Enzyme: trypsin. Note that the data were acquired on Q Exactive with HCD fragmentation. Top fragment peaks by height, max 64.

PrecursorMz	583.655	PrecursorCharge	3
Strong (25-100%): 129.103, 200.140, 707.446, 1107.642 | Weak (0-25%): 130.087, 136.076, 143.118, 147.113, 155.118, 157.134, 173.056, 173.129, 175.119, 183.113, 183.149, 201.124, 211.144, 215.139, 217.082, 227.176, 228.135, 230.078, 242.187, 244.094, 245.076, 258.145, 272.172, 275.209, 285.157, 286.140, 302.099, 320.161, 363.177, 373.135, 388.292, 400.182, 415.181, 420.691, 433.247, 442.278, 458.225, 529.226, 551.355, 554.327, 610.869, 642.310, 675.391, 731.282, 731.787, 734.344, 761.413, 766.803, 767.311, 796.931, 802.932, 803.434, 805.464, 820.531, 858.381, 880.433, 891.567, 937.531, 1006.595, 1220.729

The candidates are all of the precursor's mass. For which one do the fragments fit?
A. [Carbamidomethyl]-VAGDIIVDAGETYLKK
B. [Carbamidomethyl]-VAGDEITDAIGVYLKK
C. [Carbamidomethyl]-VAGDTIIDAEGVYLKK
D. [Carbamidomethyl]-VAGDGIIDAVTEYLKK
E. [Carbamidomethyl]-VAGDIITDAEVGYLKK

It is B, [Carbamidomethyl]-VAGDEITDAIGVYLKK. b and y ions that find a matching peak: 10 for A, 21 for B, 11 for C, 10 for D and 11 for E.

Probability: 0.85
What each peak is: 129.103 a1; 707.446 y6; 200.140 a2; 1107.642 y10; 761.413 y14++; 529.226 b5; 796.931 y15++; 302.099 GDE internal; 228.135 b2; 1006.595 y9; 820.531 y7; 551.355 y4; 891.567 y8; 136.076 immonium Y; 858.381 b8; 642.310 b6; 275.209 y2; 147.113 y1; 320.161 GVY internal; 217.082 TD internal; 373.135 AGDE internal; 173.056 GD internal; 400.182 b4; 388.292 y3; 554.327 y10++; 415.181 GDEI internal; 215.139 IT internal; 610.869 y11++; 675.391 y12++; 433.247 IGVY internal; 245.076 DE internal; 1220.729 y11; 242.187 LK internal; 244.094 AGD internal; 130.087 y1-NH3; 285.157 b3